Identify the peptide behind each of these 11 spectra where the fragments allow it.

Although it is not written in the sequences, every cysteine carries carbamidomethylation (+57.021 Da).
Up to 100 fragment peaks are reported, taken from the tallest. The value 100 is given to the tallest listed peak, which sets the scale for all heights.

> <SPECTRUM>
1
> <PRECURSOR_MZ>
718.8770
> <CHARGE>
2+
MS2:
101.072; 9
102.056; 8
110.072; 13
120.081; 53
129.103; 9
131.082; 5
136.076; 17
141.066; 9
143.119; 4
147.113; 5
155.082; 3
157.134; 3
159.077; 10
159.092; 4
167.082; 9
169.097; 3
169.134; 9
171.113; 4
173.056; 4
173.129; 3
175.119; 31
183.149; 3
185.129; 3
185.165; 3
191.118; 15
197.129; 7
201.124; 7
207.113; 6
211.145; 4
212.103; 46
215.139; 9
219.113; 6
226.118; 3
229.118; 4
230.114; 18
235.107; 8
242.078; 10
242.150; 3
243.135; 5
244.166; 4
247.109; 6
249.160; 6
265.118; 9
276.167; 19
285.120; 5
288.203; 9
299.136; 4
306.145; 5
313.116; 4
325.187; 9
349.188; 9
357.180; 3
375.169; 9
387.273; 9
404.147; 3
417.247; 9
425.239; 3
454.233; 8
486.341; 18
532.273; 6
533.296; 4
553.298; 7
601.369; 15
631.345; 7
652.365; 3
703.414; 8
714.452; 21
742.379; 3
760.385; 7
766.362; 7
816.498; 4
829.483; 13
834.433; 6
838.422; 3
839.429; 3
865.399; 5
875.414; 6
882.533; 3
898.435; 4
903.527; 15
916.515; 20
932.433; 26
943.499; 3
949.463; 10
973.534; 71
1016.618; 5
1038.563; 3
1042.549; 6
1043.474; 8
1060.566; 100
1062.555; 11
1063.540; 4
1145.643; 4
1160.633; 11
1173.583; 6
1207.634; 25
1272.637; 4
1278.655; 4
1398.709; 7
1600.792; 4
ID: ASAFSGSDLDVVLR - 90%
PTMs: none
Protein match: Isochorismatase family protein YecD (yecD2, A0ABY3Z5L4)
Labelled peaks:
| m/z | ion |
|---|---|
| 175.119 | y1 |
| 288.203 | y2 |
| 387.273 | y3 |
| 486.341 | y4 |
| 601.369 | y5 |
| 714.452 | y6 |
| 829.483 | y7 |
| 916.515 | y8 |
| 973.534 | y9 |
| 1060.566 | y10 |
| 1207.634 | y11 |
| 159.077 | b2 |
| 230.114 | b3 |
| 1042.549 | y10-H2O |
| 141.066 | b2-H2O |
| 212.103 | b3-H2O |
| 131.082 | a2 |
| 191.118 | int. AF-CO |
| 201.124 | int. DL-CO |
| 207.113 | int. FS-CO |
| 219.113 | int. AF |
| 229.118 | int. DL |
| 235.107 | int. FS |
| 306.145 | int. SAF |
| 120.081 | imm. F |

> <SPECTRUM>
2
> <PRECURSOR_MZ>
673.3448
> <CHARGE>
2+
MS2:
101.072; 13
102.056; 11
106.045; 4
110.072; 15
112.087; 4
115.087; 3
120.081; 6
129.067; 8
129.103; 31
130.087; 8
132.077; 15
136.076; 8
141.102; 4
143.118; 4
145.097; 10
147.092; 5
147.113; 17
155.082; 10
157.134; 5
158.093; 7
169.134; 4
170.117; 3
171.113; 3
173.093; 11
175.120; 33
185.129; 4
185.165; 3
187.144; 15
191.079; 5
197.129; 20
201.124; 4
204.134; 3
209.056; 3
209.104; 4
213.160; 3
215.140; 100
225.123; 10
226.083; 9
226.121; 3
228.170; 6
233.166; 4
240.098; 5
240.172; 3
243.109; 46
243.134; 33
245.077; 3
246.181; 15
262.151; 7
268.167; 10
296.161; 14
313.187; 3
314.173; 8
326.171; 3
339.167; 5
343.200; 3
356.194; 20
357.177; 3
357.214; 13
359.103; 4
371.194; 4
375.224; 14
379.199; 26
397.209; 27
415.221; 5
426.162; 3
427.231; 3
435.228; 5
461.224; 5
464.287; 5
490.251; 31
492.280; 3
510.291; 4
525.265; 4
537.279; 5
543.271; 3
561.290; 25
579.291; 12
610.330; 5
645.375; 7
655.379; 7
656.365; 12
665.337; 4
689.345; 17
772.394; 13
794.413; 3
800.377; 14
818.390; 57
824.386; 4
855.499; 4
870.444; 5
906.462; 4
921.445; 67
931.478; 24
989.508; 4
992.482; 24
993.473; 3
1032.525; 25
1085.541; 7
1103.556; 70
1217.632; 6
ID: EIATIEQAN[Deamidated]EVK - 99%
PTMs: deamidation on N9
Protein match: Large ribosomal subunit protein bL9 (rplI, A0ABY3Z316)
Labelled peaks:
| m/z | ion |
|---|---|
| 147.113 | y1 |
| 246.181 | y2 |
| 375.224 | y3 |
| 490.251 | y4 |
| 561.290 | y5 |
| 689.345 | y6 |
| 818.390 | y7 |
| 931.478 | y8 |
| 1032.525 | y9 |
| 1103.556 | y10 |
| 243.134 | b2 |
| 314.173 | b3 |
| 415.221 | b4 |
| 129.103 | y1-H2O |
| 130.087 | y1-NH3 |
| 228.170 | y2-H2O |
| 357.214 | y3-H2O |
| 800.377 | y7-H2O |
| 1085.541 | y10-H2O |
| 225.123 | b2-H2O |
| 296.161 | b3-H2O |
| 397.209 | b4-H2O |
| 510.291 | b5-H2O |
| 102.056 | a1 |
| 215.140 | a2 |
| 145.097 | int. AT-CO |
| 155.082 | int. AT-H2O |
| 157.134 | int. IA-CO |
| 173.093 | int. AT |
| 185.129 | int. IA |
| 245.077 | int. N[Deamidated]E |
| 371.194 | int. IEQ |
| 101.072 | imm. Q |

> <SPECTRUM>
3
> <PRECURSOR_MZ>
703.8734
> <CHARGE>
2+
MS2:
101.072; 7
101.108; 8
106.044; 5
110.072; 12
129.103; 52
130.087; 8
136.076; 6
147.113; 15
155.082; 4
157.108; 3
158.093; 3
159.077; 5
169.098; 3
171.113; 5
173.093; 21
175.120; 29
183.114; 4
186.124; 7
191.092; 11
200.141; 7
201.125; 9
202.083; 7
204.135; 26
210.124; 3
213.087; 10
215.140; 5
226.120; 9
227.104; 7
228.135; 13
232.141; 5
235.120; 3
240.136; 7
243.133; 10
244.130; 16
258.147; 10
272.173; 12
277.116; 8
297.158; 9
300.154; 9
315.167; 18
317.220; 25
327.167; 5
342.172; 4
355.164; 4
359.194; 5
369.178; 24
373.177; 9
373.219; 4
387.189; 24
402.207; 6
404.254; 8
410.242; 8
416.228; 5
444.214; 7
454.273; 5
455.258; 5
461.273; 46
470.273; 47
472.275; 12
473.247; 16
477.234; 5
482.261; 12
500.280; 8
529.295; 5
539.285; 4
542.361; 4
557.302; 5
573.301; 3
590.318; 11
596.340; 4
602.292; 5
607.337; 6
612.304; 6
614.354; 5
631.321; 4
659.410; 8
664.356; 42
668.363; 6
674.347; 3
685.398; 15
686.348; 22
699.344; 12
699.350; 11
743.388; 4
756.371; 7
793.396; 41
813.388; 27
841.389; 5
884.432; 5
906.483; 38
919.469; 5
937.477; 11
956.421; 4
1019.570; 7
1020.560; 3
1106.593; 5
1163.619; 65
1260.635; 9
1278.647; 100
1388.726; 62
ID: KN[Deamidated]GSLLEGHPTPR - 99%
PTMs: deamidation on N2
Protein match: Transketolase 2 (tktB, A0ABY3YVY9)
Labelled peaks:
| m/z | ion |
|---|---|
| 175.120 | y1 |
| 272.173 | y2 |
| 373.219 | y3 |
| 470.273 | y4 |
| 607.337 | y5 |
| 664.356 | y6 |
| 793.396 | y7 |
| 906.483 | y8 |
| 1019.570 | y9 |
| 1106.593 | y10 |
| 1163.619 | y11 |
| 1278.647 | y12 |
| 244.130 | b2 |
| 614.354 | b6 |
| 743.388 | b7 |
| 937.477 | b9 |
| 157.108 | y1-H2O |
| 158.093 | y1-NH3 |
| 1260.635 | y12-H2O |
| 631.321 | y12-NH3 2+ |
| 226.120 | b2-H2O |
| 227.104 | b2-NH3 |
| 596.340 | b6-H2O |
| 919.469 | b9-H2O |
| 101.108 | a1 |
| 240.136 | int. GSL-H2O |
| 258.147 | int. GSL |
| 300.154 | int. LEG |
| 110.072 | imm. H |

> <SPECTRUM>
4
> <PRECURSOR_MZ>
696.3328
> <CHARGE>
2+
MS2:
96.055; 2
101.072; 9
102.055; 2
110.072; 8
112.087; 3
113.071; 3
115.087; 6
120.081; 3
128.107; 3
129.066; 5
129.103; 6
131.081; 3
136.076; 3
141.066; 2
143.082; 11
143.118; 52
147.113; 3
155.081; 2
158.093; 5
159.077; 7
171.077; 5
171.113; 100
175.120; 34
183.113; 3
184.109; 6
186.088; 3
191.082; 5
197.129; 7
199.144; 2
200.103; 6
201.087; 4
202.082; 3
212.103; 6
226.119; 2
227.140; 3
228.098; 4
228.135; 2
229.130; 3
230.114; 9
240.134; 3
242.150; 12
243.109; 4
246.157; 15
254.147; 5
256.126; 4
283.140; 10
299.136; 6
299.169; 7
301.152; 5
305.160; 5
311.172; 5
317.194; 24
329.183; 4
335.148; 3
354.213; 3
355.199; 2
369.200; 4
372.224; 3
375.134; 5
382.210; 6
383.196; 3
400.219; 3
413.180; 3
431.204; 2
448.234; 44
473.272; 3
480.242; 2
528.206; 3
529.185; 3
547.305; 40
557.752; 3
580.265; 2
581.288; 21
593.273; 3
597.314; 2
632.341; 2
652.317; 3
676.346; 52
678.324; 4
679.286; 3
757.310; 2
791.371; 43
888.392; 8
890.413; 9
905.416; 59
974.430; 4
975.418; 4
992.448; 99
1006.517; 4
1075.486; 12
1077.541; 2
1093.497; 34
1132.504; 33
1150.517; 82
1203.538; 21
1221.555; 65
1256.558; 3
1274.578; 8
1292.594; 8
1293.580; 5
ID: VAAGTSNDEVMAAR - 99%
PTMs: none
Protein match: Acetolactate synthase (ilvB2, A0ABY3YXL5)
Labelled peaks:
| m/z | ion |
|---|---|
| 175.120 | y1 |
| 246.157 | y2 |
| 317.194 | y3 |
| 448.234 | y4 |
| 547.305 | y5 |
| 676.346 | y6 |
| 791.371 | y7 |
| 905.416 | y8 |
| 992.448 | y9 |
| 1093.497 | y10 |
| 1150.517 | y11 |
| 1221.555 | y12 |
| 1292.594 | y13 |
| 171.113 | b2 |
| 242.150 | b3 |
| 299.169 | b4 |
| 400.219 | b5 |
| 158.093 | y1-NH3 |
| 229.130 | y2-NH3 |
| 431.204 | y4-NH3 |
| 888.392 | y8-NH3 |
| 974.430 | y9-H2O |
| 975.418 | y9-NH3 |
| 1132.504 | y11-H2O |
| 1203.538 | y12-H2O |
| 1274.578 | y13-H2O |
| 382.210 | b5-H2O |
| 143.118 | a2 |
| 372.224 | a5 |
| 101.072 | int. AG-CO |
| 115.087 | int. AA-CO |
| 129.066 | int. AG |
| 131.081 | int. GT-CO |
| 141.066 | int. GT-H2O |
| 143.082 | int. AA |
| 159.077 | int. GT |
| 200.103 | int. AAG |
| 202.082 | int. SN |
| 212.103 | int. AGT-H2O |
| 230.114 | int. AGT |
| 301.152 | int. AAGT |
| 102.055 | imm. E |
| 112.087 | imm. R-NH3 |

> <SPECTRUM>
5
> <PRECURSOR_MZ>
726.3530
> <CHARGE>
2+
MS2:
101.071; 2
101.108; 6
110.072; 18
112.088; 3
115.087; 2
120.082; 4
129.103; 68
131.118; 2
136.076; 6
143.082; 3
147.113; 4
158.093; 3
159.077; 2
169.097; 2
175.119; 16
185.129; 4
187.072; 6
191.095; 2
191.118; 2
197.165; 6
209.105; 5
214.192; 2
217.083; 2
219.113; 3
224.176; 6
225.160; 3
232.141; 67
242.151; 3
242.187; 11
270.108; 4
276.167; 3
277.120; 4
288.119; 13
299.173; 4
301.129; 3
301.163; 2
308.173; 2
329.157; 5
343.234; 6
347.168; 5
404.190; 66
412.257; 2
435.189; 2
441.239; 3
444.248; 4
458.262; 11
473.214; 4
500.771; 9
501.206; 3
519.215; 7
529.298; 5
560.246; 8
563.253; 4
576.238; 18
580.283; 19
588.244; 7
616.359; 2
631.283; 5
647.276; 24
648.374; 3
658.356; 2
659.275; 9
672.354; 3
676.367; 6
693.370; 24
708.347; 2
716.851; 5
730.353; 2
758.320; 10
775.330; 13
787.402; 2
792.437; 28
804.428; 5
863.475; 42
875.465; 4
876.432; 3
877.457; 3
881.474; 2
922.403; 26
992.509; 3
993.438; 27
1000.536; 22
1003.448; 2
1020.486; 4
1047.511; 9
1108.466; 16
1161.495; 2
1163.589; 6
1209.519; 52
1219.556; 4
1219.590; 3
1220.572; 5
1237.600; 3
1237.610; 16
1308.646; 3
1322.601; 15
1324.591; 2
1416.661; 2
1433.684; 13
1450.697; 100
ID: GETYHAVLGGGAYR as its M+1 isotope - 90%
PTMs: none
Protein match: Inositol-1-monophosphatase (suhB2, A0ABY3YWT5)
Labelled peaks:
| m/z | ion |
|---|---|
| 175.119 | y1 |
| 580.283 | y6 |
| 693.370 | y7 |
| 792.437 | y8 |
| 863.475 | y9 |
| 1000.536 | y10 |
| 500.771 | y10 2+ |
| 1163.589 | y11 |
| 187.072 | b2 |
| 288.119 | b3 |
| 588.244 | b5 |
| 659.275 | b6 |
| 158.093 | y1-NH3 |
| 563.253 | y6-NH3 |
| 270.108 | b3-H2O |
| 159.077 | a2 |
| 560.246 | a5 |
| 631.283 | a6 |
| 716.851 | precursor-H2O 2+ |
| 308.173 | int. HAV |
| 473.214 | int. TYHA |
| 110.072 | imm. H |
| 112.088 | imm. R-NH3 |
| 136.076 | imm. Y |

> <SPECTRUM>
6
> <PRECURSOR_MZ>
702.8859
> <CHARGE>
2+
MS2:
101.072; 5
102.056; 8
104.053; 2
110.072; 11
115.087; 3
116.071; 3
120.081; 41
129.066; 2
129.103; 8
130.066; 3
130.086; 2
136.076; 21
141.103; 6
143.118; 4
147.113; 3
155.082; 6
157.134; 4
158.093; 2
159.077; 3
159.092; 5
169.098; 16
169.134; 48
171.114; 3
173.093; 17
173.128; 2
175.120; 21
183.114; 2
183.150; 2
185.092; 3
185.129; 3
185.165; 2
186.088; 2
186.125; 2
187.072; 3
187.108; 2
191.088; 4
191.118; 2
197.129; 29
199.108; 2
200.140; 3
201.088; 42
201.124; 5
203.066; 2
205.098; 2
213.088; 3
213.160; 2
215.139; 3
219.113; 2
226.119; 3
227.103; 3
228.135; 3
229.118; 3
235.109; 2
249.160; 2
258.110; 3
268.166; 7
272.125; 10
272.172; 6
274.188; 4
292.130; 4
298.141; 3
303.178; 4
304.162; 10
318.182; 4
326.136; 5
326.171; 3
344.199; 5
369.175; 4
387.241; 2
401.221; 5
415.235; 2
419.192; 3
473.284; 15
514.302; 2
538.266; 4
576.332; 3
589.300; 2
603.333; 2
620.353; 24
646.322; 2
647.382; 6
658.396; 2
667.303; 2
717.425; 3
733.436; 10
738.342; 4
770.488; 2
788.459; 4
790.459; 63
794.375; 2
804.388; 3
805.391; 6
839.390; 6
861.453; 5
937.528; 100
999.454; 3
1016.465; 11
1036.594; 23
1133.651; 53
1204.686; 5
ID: AEAPVFGLFGIQR - 99%
PTMs: none
Protein match: FG-GAP repeat protein (SRIMR7_08830, A0ABY3YWD1)
Labelled peaks:
| m/z | ion |
|---|---|
| 175.120 | y1 |
| 303.178 | y2 |
| 473.284 | y4 |
| 620.353 | y5 |
| 733.436 | y6 |
| 790.459 | y7 |
| 937.528 | y8 |
| 1036.594 | y9 |
| 1133.651 | y10 |
| 1204.686 | y11 |
| 201.088 | b2 |
| 272.125 | b3 |
| 369.175 | b4 |
| 158.093 | y1-NH3 |
| 603.333 | y5-NH3 |
| 173.093 | a2 |
| 141.103 | int. AP-CO |
| 143.118 | int. GL-CO |
| 169.098 | int. AP |
| 169.134 | int. PV-CO |
| 171.114 | int. GL |
| 197.129 | int. PV |
| 205.098 | int. FG |
| 268.166 | int. APV |
| 298.141 | int. EAP |
| 318.182 | int. FGL |
| 344.199 | int. PVF |
| 401.221 | int. PVFG |
| 415.235 | int. APVF |
| 514.302 | int. PVFGL |
| 101.072 | imm. Q |
| 102.056 | imm. E |
| 120.081 | imm. F |

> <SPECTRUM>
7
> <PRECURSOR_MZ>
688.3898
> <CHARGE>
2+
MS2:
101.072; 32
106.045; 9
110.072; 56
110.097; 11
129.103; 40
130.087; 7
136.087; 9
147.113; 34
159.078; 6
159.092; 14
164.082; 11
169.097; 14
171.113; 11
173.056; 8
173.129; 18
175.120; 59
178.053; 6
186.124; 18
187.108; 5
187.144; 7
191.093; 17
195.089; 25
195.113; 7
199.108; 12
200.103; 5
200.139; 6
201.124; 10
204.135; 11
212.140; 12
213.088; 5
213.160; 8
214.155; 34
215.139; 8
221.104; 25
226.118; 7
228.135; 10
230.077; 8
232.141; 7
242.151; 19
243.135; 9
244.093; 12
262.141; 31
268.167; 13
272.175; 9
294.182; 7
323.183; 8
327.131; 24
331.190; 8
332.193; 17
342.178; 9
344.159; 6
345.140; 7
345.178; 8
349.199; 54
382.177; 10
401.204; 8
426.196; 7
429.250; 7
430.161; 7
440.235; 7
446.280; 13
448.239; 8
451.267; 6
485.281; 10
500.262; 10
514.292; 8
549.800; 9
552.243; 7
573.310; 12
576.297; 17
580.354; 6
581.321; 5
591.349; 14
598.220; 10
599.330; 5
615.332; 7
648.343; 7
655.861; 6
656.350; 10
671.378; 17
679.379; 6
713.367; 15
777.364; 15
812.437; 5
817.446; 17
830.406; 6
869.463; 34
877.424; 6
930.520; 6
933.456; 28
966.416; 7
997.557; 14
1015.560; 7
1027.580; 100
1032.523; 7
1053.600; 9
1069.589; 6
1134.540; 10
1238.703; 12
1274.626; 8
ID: [Delta:H(2)C(2)]-HGKPIGALGASVDK - 80%; or something unlisted - 20%
Labelled peaks:
| m/z | ion |
|---|---|
| 147.113 | y1 |
| 262.141 | y2 |
| 448.239 | y4 |
| 576.297 | y6 |
| 817.446 | y9 |
| 930.520 | y10 |
| 1027.580 | y11 |
| 514.292 | y11 2+ |
| 164.082 | b1 |
| 221.104 | b2 |
| 349.199 | b3 |
| 429.250 | b9 2+ |
| 1015.560 | b11 |
| 615.332 | b13 2+ |
| 129.103 | y1-H2O |
| 130.087 | y1-NH3 |
| 671.378 | y7-H2O |
| 331.190 | b3-H2O |
| 599.330 | b6-NH3 |
| 997.557 | b11-H2O |
| 136.087 | a1 |
| 679.379 | precursor-H2O 2+ |
| 242.151 | int. IGA |
| 268.167 | int. PIG |
| 110.072 | imm. H |

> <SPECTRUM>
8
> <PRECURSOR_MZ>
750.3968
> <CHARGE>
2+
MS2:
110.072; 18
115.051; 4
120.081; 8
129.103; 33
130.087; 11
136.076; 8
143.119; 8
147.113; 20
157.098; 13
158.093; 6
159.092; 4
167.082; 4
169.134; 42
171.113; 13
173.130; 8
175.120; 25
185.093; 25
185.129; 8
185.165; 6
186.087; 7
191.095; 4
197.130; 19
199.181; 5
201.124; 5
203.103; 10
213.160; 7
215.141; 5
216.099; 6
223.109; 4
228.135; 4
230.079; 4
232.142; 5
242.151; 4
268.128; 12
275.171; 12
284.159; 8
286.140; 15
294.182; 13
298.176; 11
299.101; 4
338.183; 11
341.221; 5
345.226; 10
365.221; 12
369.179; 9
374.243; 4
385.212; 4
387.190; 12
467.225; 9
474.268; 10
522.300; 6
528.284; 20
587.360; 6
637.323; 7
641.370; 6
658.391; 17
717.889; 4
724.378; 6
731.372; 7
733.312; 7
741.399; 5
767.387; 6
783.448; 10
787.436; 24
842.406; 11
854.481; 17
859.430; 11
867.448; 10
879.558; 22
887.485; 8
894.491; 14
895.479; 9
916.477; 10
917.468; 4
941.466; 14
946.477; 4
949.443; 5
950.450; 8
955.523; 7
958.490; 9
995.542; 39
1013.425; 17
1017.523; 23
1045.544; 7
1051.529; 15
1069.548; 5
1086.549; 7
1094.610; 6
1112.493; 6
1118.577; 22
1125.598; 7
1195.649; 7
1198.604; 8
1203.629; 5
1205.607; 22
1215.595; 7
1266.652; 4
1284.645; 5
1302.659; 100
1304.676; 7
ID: AVLEQVQQEVAER as its M+1 isotope - 90%
PTMs: none
Protein match: Transposon Tn10 TetC protein (tetC, A0ABY3ZB91)
Labelled peaks:
| m/z | ion |
|---|---|
| 175.120 | y1 |
| 474.268 | y4 |
| 731.372 | y6 |
| 859.430 | y7 |
| 958.490 | y8 |
| 1086.549 | y9 |
| 1215.595 | y10 |
| 171.113 | b2 |
| 1195.649 | b11 |
| 158.093 | y1-NH3 |
| 842.406 | y7-NH3 |
| 941.466 | y8-NH3 |
| 1069.548 | y9-NH3 |
| 143.119 | a2 |
Further peaks fit a co-eluting peptide: PVPSTTEEALEIGR [z=2] - b2 197.130, y2 232.142, b3 294.182, y3 345.226, y6 658.391, y7 787.436, y8 916.477, y9 1017.523, y10 1118.577, y11 1205.607, y12 1302.659

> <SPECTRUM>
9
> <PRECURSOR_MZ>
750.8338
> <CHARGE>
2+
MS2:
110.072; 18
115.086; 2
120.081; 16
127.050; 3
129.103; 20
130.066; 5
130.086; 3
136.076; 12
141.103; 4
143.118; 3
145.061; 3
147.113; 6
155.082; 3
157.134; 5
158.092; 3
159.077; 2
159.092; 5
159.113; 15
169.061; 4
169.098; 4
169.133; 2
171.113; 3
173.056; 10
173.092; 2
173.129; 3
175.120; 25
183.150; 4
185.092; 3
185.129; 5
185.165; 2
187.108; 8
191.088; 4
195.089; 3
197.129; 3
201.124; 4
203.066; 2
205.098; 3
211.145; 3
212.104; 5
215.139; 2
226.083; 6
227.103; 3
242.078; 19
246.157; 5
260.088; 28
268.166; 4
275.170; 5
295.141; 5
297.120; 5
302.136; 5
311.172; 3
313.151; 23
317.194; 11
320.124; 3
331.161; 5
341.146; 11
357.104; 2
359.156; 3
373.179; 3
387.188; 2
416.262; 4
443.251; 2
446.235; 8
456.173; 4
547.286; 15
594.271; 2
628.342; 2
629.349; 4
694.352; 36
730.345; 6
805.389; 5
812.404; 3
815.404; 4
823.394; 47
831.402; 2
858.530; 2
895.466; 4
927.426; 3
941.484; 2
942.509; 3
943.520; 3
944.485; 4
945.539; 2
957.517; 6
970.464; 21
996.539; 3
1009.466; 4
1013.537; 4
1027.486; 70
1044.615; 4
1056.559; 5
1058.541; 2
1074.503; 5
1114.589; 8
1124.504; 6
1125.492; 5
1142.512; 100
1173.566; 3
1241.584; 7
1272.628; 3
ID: GDSVN[Deamidated]GFEFTEAAR - 99%
PTMs: deamidation on N5
Protein match: Phospho-2-dehydro-3-deoxyheptonate aldolase (aroH2, A0ABY3Z8L0)
Labelled peaks:
| m/z | ion |
|---|---|
| 175.120 | y1 |
| 246.157 | y2 |
| 317.194 | y3 |
| 446.235 | y4 |
| 547.286 | y5 |
| 694.352 | y6 |
| 823.394 | y7 |
| 970.464 | y8 |
| 1027.486 | y9 |
| 1142.512 | y10 |
| 1241.584 | y11 |
| 173.056 | b2 |
| 260.088 | b3 |
| 359.156 | b4 |
| 158.092 | y1-NH3 |
| 805.389 | y7-H2O |
| 1009.466 | y9-H2O |
| 1124.504 | y10-H2O |
| 1125.492 | y10-NH3 |
| 242.078 | b3-H2O |
| 341.146 | b4-H2O |
| 456.173 | b5-H2O |
| 145.061 | a2 |
| 331.161 | a4 |
| 159.113 | int. SV-CO |
| 169.098 | int. SV-H2O |
| 187.108 | int. SV |
| 203.066 | int. DS |
| 205.098 | int. GF |
| 302.136 | int. DSV |
| 320.124 | int. N[Deamidated]GF |
| 120.081 | imm. F |

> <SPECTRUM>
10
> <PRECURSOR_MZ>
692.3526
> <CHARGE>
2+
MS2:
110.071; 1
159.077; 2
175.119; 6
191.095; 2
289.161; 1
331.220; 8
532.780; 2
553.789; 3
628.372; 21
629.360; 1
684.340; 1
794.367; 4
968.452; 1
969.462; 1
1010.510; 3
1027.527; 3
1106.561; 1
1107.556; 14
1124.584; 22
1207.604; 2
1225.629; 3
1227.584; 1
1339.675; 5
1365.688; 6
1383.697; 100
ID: SATPPAQSPTDRR - 90%
PTMs: none
Protein match: Aminotransferase (SRIMR7_22210, A0ABY3Z8T3)
Labelled peaks:
| m/z | ion |
|---|---|
| 175.119 | y1 |
| 331.220 | y2 |
| 1027.527 | y9 |
| 1124.584 | y10 |
| 1225.629 | y11 |
| 159.077 | b2 |
| 1010.510 | y9-NH3 |
| 1107.556 | y10-NH3 |
| 553.789 | y10-H2O 2+ |
| 1383.697 | precursor |

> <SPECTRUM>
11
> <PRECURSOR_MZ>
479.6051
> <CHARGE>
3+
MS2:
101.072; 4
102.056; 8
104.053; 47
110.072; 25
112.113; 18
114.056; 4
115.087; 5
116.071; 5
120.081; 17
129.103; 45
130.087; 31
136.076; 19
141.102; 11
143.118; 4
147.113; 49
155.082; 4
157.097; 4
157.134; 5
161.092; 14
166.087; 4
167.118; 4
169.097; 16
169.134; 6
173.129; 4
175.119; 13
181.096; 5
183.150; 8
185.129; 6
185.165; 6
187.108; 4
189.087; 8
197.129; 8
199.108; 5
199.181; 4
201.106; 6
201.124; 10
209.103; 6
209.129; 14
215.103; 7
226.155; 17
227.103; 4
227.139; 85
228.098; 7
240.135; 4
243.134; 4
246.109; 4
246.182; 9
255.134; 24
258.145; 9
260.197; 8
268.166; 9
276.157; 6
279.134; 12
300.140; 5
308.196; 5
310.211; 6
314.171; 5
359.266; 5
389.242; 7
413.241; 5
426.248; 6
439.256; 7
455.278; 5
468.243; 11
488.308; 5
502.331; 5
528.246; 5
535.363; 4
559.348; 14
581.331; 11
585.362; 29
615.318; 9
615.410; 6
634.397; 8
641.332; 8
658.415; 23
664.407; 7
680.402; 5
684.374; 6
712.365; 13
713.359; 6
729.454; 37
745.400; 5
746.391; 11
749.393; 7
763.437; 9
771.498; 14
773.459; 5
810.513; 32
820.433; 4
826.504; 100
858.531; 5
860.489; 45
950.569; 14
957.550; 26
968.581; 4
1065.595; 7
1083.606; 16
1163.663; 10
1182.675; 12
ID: [Delta:H(2)C(2)]-DLVDGTPKPVLEK - 85%; or something unlisted - 15%
PTMs: an acetaldehyde adduct on the N-terminus
Protein match: Large ribosomal subunit protein bL12 (rplL, A0ABY3Z4W8)
Labelled peaks:
| m/z | ion |
|---|---|
| 147.113 | y1 |
| 276.157 | y2 |
| 389.242 | y3 |
| 488.308 | y4 |
| 585.362 | y5 |
| 810.513 | y7 |
| 968.581 | y9 |
| 1083.606 | y10 |
| 1182.675 | y11 |
| 255.134 | b2 |
| 581.331 | b11 2+ |
| 129.103 | y1-H2O |
| 130.087 | y1-NH3 |
| 258.145 | y2-H2O |
| 950.569 | y9-H2O |
| 1065.595 | y10-H2O |
| 114.056 | a1 |
| 227.139 | a2 |
| 310.211 | int. PVL |
| 439.256 | int. PVLE |
| 535.363 | int. PKPVL |
| 664.407 | int. PKPVLE |
| 102.056 | imm. E |

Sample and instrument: Derived from Streptomyces rimosus subsp. rimosus. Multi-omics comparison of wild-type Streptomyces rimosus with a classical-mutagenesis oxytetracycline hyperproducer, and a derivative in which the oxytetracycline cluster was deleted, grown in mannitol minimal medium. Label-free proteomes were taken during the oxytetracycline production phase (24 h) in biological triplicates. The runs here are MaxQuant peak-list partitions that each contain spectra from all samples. The peptides come from proteins digested with trypsin. Data were collected on Q Exactive HF. These are deconvoluted peaks, so an ion of higher charge, the precursor included, can appear at its 1+ m/z.